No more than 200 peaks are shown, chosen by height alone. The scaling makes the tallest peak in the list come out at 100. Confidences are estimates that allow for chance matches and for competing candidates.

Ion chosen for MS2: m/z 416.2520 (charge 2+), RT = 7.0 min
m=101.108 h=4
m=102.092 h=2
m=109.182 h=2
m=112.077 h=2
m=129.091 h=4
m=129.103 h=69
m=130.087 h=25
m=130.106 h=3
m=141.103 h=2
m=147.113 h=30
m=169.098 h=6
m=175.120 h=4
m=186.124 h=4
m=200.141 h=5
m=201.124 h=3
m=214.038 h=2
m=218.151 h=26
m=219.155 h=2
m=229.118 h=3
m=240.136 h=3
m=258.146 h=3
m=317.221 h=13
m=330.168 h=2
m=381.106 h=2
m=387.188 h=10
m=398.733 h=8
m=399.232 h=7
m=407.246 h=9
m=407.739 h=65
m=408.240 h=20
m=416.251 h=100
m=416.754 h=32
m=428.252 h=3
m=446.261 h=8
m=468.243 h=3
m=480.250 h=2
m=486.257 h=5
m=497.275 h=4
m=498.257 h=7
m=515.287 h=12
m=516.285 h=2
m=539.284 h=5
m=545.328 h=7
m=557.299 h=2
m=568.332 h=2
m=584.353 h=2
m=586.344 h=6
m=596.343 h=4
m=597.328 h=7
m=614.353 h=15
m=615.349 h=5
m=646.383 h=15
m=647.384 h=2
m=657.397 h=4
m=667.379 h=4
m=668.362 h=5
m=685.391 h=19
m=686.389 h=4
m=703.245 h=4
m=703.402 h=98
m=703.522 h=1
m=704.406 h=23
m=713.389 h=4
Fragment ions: prec^2 416.251 | y7 703.402 | y1-H2O 129.103 | prec-NH3^2 407.739 | prec^2 isotope 416.754 | y1 147.113 | y2 218.151 | y1-NH3 130.087 | y7 isotope 704.406 | prec-NH3^2 isotope 408.240 | b7 685.391 | y6 646.383 | b6 614.353 | y3 317.221 | b5 515.287 | int(GTVE) 387.188 | prec-H2O^2 407.246 | y4 446.261 | b5-NH3 498.257 | b6-NH3 597.328 | y5 545.328 | b2-NH3 169.098 | y2-H2O 200.141 | b7-NH3 668.362 | a7 657.397 | b7-H2O 667.379 | a1 101.108 | b5-H2O 497.275 | b6-H2O 596.343 | b7 isotope 686.389 | b2 186.124 | b5^2 258.146 | int(VE) 229.118 | y4-H2O 428.252 | y2-NH3 201.124 | y1-H2O isotope 130.106 | y6 isotope 647.384 | b5 isotope 516.285 | int(TVE) 330.168 | y2 isotope 219.155
Candidates, best first:
#1 KGTVEVAK (99%)
Modified residues: none; Formula: C36H66N10O12; Calculated monoisotopic mass: 830.4862 Da; Precursor mass error: +3.9 ppm; Explained intensity: 90%; From protein: GAF domain-containing protein (C3Y92_13180, A0A4P6HLR5); Neutral mass: 830.489 Da

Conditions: Peptides were generated by digestion with trypsin. Spectra from Orbitrap Exploris 480, fragmentation method HCD.